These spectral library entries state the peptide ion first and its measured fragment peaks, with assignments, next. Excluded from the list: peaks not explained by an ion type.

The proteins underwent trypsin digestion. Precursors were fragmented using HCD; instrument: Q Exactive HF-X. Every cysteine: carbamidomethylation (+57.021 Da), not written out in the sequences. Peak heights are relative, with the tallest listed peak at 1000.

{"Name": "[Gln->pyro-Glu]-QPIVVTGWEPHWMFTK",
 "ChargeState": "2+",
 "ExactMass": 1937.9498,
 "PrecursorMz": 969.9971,
 "MZ": [120.083, 130.088, 147.115, 201.126, 248.165, 294.185, 322.181, 393.255, 395.235, 421.251, 474.205, 492.326, 520.320, 526.276, 603.358, 621.373, 678.393, 710.339, 712.360, 759.875, 946.472, 1075.522, 1261.591, 1318.623, 1419.675, 1518.741],
 "h": [112, 66, 104, 104, 135, 364, 128, 740, 109, 1000, 57, 141, 326, 92, 59, 163, 53, 138, 110, 66, 596, 158, 101, 279, 533, 185],
 "annotation": ["Imm-F", "y1-NH3", "y1", "int. VT", "y2", "a3", "b3", "a4", "y3", "b4", "int. TGWE", "a5", "b5", "y4", "b6-H2O", "b6", "b7", "y11++", "y5", "y12++", "y7", "y8", "y9", "y10", "y11", "y12"]}
Probability correct: 0.99

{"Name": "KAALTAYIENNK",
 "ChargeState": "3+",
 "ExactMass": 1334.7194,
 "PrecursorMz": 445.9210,
 "MZ": [129.104, 130.088, 136.078, 147.115, 261.160, 375.200, 467.304, 486.238, 504.248, 556.353, 617.334, 719.418],
 "h": [367, 111, 1000, 247, 85, 123, 118, 149, 314, 242, 255, 121],
 "annotation": ["y1-H2O", "y1-NH3", "Imm-Y", "y1", "y2", "y3", "b5-H2O", "y4-H2O", "y4", "b6", "y5", "b7"]}
Probability correct: 0.99

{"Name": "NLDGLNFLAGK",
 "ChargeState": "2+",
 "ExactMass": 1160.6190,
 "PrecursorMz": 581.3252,
 "MZ": [120.083, 129.104, 147.115, 200.142, 204.137, 211.111, 228.138, 275.175, 343.167, 375.208, 388.261, 400.187, 535.330, 649.376, 819.484, 916.498, 934.512],
 "h": [222, 68, 40, 1000, 134, 84, 249, 179, 45, 44, 100, 45, 73, 119, 200, 36, 465],
 "annotation": ["Imm-F", "y1-H2O", "y1", "a2", "y2", "b2-NH3", "b2", "y3", "b3", "int. LNF", "y4", "b4", "y5", "y6", "y8", "y9-H2O", "y9"]}
Probability correct: 0.99

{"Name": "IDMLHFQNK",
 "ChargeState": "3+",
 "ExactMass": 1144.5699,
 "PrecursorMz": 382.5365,
 "MZ": [104.055, 110.073, 120.083, 129.104, 130.088, 147.115, 201.126, 261.162, 337.180, 516.757, 536.290, 673.352],
 "h": [726, 308, 1000, 471, 225, 387, 129, 260, 241, 305, 241, 278],
 "annotation": ["Imm-M", "Imm-H", "Imm-F", "y1-H2O", "y1-NH3", "y1", "a2", "y2", "y5++", "y8++", "y4", "y5"]}
Probability correct: 0.99